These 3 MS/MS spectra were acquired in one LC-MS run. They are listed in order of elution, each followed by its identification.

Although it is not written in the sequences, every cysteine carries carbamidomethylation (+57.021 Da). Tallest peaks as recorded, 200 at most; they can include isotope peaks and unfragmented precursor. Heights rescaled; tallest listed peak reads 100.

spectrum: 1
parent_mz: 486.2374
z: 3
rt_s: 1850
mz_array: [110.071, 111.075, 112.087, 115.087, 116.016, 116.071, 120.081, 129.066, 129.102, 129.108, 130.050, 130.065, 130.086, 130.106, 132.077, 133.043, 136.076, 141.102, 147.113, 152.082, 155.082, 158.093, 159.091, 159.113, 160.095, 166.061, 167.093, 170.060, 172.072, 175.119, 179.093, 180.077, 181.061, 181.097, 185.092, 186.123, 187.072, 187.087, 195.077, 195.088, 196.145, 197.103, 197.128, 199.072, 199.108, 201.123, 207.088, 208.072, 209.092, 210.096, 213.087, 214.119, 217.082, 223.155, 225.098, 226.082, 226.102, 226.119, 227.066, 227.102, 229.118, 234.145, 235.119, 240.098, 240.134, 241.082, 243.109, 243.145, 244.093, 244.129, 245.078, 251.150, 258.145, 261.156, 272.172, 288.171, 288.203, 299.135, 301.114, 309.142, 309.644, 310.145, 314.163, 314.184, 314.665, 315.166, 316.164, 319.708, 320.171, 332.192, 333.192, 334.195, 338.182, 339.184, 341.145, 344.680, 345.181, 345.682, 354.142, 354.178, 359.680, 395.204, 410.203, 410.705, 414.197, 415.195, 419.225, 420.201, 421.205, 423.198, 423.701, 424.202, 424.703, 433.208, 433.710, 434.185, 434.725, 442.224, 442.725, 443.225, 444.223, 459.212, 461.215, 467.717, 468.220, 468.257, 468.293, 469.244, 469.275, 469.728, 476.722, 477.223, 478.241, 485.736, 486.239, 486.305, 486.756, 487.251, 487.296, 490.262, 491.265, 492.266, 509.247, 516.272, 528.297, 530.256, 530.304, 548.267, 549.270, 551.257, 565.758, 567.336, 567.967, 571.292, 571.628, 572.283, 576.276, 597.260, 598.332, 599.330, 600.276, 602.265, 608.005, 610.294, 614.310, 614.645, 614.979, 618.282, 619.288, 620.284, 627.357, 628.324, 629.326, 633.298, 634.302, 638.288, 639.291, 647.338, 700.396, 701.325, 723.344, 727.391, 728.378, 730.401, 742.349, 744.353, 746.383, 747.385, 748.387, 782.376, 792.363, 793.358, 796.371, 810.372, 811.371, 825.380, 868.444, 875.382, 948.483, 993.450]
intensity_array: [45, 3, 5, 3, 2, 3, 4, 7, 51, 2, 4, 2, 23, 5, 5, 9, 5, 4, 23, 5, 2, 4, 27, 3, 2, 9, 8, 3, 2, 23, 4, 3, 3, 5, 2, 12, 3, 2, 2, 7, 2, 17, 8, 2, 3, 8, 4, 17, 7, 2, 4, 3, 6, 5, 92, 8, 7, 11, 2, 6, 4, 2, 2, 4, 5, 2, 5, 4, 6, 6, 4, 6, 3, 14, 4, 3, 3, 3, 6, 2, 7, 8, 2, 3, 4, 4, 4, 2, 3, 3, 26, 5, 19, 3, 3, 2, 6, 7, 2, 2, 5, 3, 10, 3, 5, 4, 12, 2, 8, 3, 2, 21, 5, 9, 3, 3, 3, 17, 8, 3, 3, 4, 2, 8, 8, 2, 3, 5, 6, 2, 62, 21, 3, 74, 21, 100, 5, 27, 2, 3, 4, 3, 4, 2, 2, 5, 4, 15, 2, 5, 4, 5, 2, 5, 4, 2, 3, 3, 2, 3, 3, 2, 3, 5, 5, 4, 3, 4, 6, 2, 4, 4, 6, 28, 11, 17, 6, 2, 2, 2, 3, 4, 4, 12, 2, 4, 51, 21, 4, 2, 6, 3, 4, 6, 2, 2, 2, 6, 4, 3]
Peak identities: 147.11: y1 +K, 261.16: y2 +N, 332.19: y3 +A, 419.23: y4 +S, 548.27: y5 +E, 647.34: y6 +V, 993.45: y10, 565.76: y11++ +H, 214.12: b2 +NV, 723.34: b7, 810.37: b8 +S, 129.10: y1-H2O, 130.09: y1-NH3, 243.15: y2-H2O, 244.13: y2-NH3, 314.18: y3-H2O, 530.26: y5-H2O, 629.33: y6-H2O, 792.36: b8-H2O, 186.12: a2, 782.38: a8, 486.24: prec+++, 110.07: Imm-H, 111.08: Imm-H iso1, 549.27: y5 iso1, 811.37: b8 iso1
Rank 1: NVIHGSDSVESANK (confidence 0.90)

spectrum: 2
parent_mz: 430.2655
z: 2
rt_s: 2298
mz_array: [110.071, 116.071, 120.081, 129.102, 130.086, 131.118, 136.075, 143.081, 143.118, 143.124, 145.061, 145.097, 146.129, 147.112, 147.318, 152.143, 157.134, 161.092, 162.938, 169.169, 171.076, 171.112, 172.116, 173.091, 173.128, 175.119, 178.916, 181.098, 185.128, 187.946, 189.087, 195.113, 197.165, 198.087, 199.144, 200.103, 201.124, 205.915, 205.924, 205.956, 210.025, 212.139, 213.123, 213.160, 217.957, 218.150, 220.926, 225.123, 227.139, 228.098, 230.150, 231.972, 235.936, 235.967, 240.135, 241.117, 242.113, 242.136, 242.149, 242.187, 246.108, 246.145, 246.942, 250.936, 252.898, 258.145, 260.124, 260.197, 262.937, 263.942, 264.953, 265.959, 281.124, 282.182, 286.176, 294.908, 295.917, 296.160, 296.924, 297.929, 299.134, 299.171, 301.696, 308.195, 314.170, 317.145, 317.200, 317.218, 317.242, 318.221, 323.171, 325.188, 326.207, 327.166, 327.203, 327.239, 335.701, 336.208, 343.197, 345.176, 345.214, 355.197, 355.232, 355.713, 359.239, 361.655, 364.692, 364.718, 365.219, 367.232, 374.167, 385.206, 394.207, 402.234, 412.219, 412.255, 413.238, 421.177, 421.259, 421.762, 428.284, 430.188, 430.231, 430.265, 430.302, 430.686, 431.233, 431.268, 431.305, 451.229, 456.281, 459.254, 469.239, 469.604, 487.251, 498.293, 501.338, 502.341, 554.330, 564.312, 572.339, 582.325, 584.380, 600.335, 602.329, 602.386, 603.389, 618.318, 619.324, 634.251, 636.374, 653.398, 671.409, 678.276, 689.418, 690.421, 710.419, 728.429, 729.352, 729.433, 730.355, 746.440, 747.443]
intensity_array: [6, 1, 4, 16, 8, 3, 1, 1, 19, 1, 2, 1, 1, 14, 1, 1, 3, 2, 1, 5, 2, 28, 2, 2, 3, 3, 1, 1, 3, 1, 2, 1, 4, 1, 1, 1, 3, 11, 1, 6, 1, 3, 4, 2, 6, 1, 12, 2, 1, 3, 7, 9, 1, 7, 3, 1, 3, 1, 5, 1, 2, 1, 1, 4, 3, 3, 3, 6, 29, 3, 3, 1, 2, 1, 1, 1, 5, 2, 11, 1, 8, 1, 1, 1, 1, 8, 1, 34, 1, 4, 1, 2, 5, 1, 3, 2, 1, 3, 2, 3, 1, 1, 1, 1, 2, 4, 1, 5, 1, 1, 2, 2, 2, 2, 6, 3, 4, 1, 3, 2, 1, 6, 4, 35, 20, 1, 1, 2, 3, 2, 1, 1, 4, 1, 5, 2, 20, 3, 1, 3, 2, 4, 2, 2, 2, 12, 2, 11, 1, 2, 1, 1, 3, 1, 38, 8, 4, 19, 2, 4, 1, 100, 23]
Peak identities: 147.11: y1 +K, 260.20: y2 +L, 317.22: y3 +G, 501.34: y5 +AI, 602.39: y6 +T, 301.70: y6++, 689.42: y7 +S, 345.21: y7++, 746.44: y8 +G, 171.11: b2 +LG, 258.15: b3 +S, 600.34: b7, 129.10: y1-H2O, 130.09: y1-NH3, 242.19: y2-H2O, 584.38: y6-H2O, 671.41: y7-H2O, 336.21: y7-H2O++, 728.43: y8-H2O, 364.72: y8-H2O++, 240.14: b3-H2O, 412.22: b5-H2O, 582.33: b7-H2O, 143.12: a2, 230.15: a3, 572.34: a7, 421.26: prec-H2O++, 430.27: prec++, 145.06: int(GS), 145.10: int(TA-CO), 157.13: int(AI-CO), 161.09: int(ST-CO), 171.08: int(ST-H2O), 173.09: int(TA), 185.13: int(AI), 189.09: int(ST), 228.10: int(GST-H2O), 242.11: int(STA-H2O), 242.15: int(AIG), 246.11: int(GST), 260.12: int(STA), 286.18: int(TAI), 317.15: int(GSTA), 343.20: int(TAIG), 355.23: int(AIGL), 172.12: b2 iso1, 318.22: y3 iso1, 365.22: y8-H2O++ iso1, 421.76: prec-H2O++ iso1, 502.34: y5 iso1, 603.39: y6 iso1, 690.42: y7 iso1, 729.43: y8-H2O iso1, 747.44: y8 iso1
Rank 1: LGSTAIGLK (confidence 0.95)

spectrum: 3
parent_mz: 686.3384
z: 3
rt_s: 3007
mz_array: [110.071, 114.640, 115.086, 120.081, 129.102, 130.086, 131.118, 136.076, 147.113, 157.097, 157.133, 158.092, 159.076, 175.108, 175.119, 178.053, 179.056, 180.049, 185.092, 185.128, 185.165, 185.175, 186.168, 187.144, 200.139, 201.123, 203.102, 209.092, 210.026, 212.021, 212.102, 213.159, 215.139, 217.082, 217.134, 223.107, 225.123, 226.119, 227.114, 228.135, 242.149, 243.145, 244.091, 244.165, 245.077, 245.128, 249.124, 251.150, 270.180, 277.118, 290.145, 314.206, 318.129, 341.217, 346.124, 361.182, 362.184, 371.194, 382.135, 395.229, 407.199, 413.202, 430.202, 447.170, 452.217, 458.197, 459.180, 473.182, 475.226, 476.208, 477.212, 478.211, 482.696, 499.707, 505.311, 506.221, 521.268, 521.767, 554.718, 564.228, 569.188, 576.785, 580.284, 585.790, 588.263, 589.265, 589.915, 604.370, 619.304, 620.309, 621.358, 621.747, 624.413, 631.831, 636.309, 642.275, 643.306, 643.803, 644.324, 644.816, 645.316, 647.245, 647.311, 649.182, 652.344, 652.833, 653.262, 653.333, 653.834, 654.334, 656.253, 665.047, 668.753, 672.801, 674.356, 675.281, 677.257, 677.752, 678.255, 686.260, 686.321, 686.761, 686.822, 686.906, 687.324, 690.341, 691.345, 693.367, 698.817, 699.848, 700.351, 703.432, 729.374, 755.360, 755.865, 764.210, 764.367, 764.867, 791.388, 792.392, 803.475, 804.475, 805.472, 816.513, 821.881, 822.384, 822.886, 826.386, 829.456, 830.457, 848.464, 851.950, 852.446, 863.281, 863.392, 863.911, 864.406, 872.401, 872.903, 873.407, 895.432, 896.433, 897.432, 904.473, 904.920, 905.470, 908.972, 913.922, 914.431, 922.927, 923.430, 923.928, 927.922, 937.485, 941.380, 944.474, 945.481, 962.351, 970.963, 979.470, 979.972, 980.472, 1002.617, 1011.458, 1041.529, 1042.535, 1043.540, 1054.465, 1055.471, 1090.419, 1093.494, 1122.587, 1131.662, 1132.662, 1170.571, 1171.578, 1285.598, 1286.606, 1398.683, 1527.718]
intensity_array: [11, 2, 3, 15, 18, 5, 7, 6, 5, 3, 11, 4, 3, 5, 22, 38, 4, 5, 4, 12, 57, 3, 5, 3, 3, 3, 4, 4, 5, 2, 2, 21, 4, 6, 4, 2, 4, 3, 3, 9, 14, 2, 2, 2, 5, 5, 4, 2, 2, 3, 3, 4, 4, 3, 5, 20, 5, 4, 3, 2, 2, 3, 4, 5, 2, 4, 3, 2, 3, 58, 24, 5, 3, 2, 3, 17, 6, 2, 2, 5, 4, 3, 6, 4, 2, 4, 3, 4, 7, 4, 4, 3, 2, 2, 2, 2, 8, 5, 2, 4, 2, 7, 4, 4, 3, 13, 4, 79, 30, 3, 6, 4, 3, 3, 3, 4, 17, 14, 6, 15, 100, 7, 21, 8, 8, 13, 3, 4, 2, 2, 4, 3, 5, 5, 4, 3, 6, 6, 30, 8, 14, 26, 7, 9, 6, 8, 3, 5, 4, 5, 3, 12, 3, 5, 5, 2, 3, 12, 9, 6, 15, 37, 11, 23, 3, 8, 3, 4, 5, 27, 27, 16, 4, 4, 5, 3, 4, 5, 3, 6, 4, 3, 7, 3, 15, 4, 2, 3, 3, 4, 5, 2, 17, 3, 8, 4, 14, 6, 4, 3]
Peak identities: 290.15: y2 +RD, 506.22: y4 +SE, 619.30: y5 +I, 690.34: y6 +A, 791.39: y7 +T, 904.47: y8 +L, 1041.53: y9 +H, 521.27: y9++, 1170.57: y10 +E, 585.79: y10++, 1285.60: y11 +D, 643.31: y11++, 1398.68: y12 +I, 699.85: y12++, 1527.72: y13 +E, 764.37: y13++, 821.88: y14++ +D, 872.40: y15++ +T, 922.93: y16++ +T, 979.47: y17++ +L, 213.16: b2 +VL, 314.21: b3 +T, 576.79: y10-H2O++, 755.36: y13-H2O++, 863.39: y15-H2O++, 913.92: y16-H2O++, 970.96: y17-NH3++, 185.17: a2, 318.13: int(TTD), 346.12: int(TDE), 382.14: int(DEH), 447.17: int(TTDE), 110.07: Imm-H, 186.17: a2 iso1, 521.77: y9++ iso1, 620.31: y5 iso1, 643.80: y11++ iso1, 691.35: y6 iso1, 755.87: y13-H2O++ iso1, 764.87: y13++ iso1, 792.39: y7 iso1, 822.38: y14++ iso1, 822.89: y14++ iso2, 872.90: y15++ iso1, 873.41: y15++ iso2, 905.47: y8 iso1, 914.43: y16-H2O++ iso1, 923.43: y16++ iso1, 923.93: y16++ iso2, 979.97: y17++ iso1, 980.47: y17++ iso2, 1042.54: y9 iso1, 1043.54: y9 iso2, 1171.58: y10 iso1, 1286.61: y11 iso1
Rank 1: VLTTDEIDEHLTAISERD (confidence 0.99)

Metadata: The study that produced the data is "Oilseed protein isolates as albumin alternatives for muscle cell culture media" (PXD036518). Alkaline extraction (pH 12.5), acid precipitation (pH 4.5), resolubilization at pH 7.2, 3 kDa ultrafiltration; DTT/IAA, S-trap trypsin digestion; nanoLC C18 100-min gradient, Orbitrap Exploris 480 DDA. Sample conditions: organism: Glycine max; material: soybean protein isolate; extract: alkaline extraction, acid precipitation, soluble at pH 7.2, ultrafiltration 3 kDa. Proteins were cut into peptides with trypsin. The instrument was Orbitrap Exploris 480, and the fragmentation method was HCD.